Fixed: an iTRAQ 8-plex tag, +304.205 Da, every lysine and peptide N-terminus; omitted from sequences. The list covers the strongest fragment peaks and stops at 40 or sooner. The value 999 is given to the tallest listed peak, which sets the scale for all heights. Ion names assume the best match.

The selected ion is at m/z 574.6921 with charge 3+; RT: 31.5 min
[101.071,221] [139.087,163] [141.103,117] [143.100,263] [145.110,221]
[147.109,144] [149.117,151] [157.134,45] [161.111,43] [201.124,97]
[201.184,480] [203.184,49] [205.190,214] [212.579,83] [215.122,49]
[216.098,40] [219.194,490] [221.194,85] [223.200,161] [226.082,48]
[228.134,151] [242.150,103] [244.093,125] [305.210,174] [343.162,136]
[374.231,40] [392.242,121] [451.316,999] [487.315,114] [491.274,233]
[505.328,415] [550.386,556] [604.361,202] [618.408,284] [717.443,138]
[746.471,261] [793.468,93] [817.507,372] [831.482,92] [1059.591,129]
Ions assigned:
| m/z | ion |
|---|---|
| 451.316 | y1 |
| 550.386 | y2 |
| 491.274 | b2 |
| 604.361 | b3 |
| 305.210 | whole tag |
| 228.134 | internal-IGG |
| 717.443 | b4 |
| 343.162 | internal-GGLD |
| 1059.591 | b8 |
| 831.482 | b6 |
Likeliest peptide: GELIGGLDIVK
Assignment confidence: firm, 99%
Modified residues: only the fixed ones | Chemical formula: C64[13C]14H136N18[15N]2O22 | Monoisotopic mass: 1721.0548 Da | Precursor mass error: -0.2 ppm | Bond coverage: 7 of 10 | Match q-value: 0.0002 | Protein: Glutaredoxin 3 (A0A3Q1FIE8) | Location: 299-309 | Neutral mass: 1721.054 Da

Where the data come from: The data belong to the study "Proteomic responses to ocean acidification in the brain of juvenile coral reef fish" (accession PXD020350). The sample comes from Acanthochromis polyacanthus. Experimental condition: material: whole brain; time: juvenile, 5 weeks old; extract: protein, tryptic peptides, SCX fractionated; mixed channels: control and elevated CO2 (short-term, long-term, inter-generational) for sensitive and tolerant parental phenotypes. The digesting enzyme was trypsin. MS/MS acquired on Q Exactive HF.